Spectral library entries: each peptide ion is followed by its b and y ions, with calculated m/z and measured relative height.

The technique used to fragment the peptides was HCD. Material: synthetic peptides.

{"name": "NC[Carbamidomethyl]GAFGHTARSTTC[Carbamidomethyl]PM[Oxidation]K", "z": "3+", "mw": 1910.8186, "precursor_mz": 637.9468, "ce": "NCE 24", "x": [275.081, 332.102, 403.139, 681.816, 755.350, 790.869, 819.380], "RelativeIntensity": [33, 7, 13, 20, 33, 13, 100], "label": ["b2", "b3", "b4", "y12^2", "y13^2", "y14^2", "y15^2"]}

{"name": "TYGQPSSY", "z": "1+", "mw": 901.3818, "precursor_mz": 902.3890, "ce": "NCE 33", "x": [182.081, 265.118, 269.113, 322.140, 356.145, 450.198, 453.198, 581.257, 634.283], "RelativeIntensity": [5, 35, 19, 8, 11, 8, 100, 2, 2], "label": ["y1", "b2", "y2", "b3", "y3", "b4", "y4", "y5", "b6"]}

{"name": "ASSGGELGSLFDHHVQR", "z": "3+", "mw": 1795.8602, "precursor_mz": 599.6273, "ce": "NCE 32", "x": [159.076, 175.119, 270.156, 303.130, 303.178, 338.686, 360.151, 396.199, 402.246, 469.733, 526.275, 539.305, 569.791, 598.302, 654.844, 676.364, 719.365, 747.876, 776.387, 791.391, 811.882, 819.903, 863.419, 938.459, 1051.543, 1138.575, 1195.597, 1308.681], "RelativeIntensity": [31, 23, 4, 4, 12, 15, 3, 4, 17, 10, 11, 28, 17, 100, 73, 41, 20, 27, 54, 21, 3, 50, 10, 22, 10, 7, 19, 4], "label": ["b2", "y1", "y4^2", "b4", "y2", "y5^2", "b5", "y6^2", "y3", "y7^2", "y8^2", "y4", "y9^2", "y10^2", "y11^2", "y5", "y12^2", "y13^2", "y14^2", "y6", "b16^2", "y15^2", "y16^2", "y7", "y8", "y9", "y10", "y11"]}

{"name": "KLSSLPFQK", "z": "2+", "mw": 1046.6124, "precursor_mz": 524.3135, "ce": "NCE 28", "x": [147.113, 242.186, 275.171, 313.697, 329.218, 387.231, 416.250, 422.240, 451.261, 460.266, 519.293, 529.334, 626.387, 632.377, 719.409, 773.456, 806.441, 901.514, 919.525], "RelativeIntensity": [27, 14, 11, 5, 4, 1, 3, 4, 4, 1, 58, 22, 3, 12, 14, 23, 100, 22, 67], "label": ["y1", "b2", "y2", "b6^2", "b3", "b7^2", "b4", "y3", "b8^2", "y8^2", "y4", "b5", "b6", "y5", "y6", "b7", "y7", "b8", "y8"]}

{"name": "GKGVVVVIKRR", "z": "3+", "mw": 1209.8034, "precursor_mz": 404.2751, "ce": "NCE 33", "x": [175.119, 186.124, 336.237, 385.772, 435.306, 459.315, 484.840, 513.351, 572.399, 671.468, 770.536, 869.604], "RelativeIntensity": [31, 10, 5, 9, 17, 3, 11, 100, 5, 7, 5, 6], "label": ["y1", "b2", "y5^2", "y6^2", "y7^2", "y3", "y8^2", "y9^2", "y4", "y5", "y6", "y7"]}

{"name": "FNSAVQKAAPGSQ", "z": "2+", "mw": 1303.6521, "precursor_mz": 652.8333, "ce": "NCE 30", "x": [147.076, 234.108, 262.119, 291.130, 349.151, 388.183, 420.188, 459.220, 519.256, 530.257, 536.283, 579.799, 647.315, 658.352, 775.410, 786.410, 846.447, 885.479, 917.484, 956.516, 1043.548, 1158.590], "RelativeIntensity": [31, 14, 25, 4, 8, 100, 5, 10, 5, 2, 2, 2, 5, 11, 2, 18, 11, 13, 33, 5, 13, 4], "label": ["y1", "y2", "b2", "y3", "b3", "y4", "b4", "y5", "b5", "y6", "b11^2", "b12^2", "b6", "y7", "b7", "y8", "b8", "y9", "b9", "y10", "y11", "b12"]}

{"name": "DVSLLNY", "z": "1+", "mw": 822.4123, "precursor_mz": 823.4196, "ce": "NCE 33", "x": [182.081, 215.103, 296.124, 302.135, 409.208, 415.219, 528.303], "RelativeIntensity": [4, 54, 34, 100, 7, 56, 13], "label": ["y1", "b2", "y2", "b3", "y3", "b4", "b5"]}

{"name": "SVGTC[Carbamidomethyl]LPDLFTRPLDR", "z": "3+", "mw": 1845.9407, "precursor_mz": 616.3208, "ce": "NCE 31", "x": [175.119, 187.108, 244.129, 345.177, 500.283, 509.296, 566.809, 615.336, 671.878, 751.893, 802.417, 830.927], "RelativeIntensity": [12, 13, 3, 2, 3, 19, 2, 55, 19, 33, 11, 100], "label": ["y1", "b2", "b3", "b4", "y4", "y8^2", "y9^2", "y10^2", "y11^2", "y12^2", "y13^2", "y14^2"]}

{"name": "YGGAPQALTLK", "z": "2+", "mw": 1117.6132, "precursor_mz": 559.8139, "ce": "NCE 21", "x": [147.113, 221.092, 260.197, 278.114, 349.151, 361.245, 385.742, 421.261, 446.203, 449.771, 474.329, 478.282, 545.366, 574.262, 645.299, 673.424, 758.383, 770.477, 841.514, 859.431, 898.536, 955.557, 972.515], "RelativeIntensity": [3, 15, 2, 23, 53, 7, 20, 3, 1, 2, 2, 2, 4, 2, 2, 2, 4, 100, 3, 1, 15, 14, 1], "label": ["y1", "b2", "y2", "b3", "b4", "y3", "y7^2", "y8^2", "b5", "y9^2", "y4", "y10^2", "y5", "b6", "b7", "y6", "b8", "y7", "y8", "b9", "y9", "y10", "b10"]}

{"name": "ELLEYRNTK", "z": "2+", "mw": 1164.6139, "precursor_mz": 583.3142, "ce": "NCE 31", "x": [147.113, 243.134, 248.160, 341.188, 356.218, 362.203, 405.709, 462.251, 485.261, 518.305, 518.793, 681.368, 804.425, 810.410, 918.468, 923.495, 1019.516, 1036.579], "RelativeIntensity": [13, 70, 7, 8, 5, 5, 9, 60, 3, 12, 24, 66, 3, 86, 7, 100, 8, 5], "label": ["y1", "b2", "y2", "y5^2", "b3", "y3", "y6^2", "y7^2", "b4", "y4", "y8^2", "y5", "b6", "y6", "b7", "y7", "b8", "y8"]}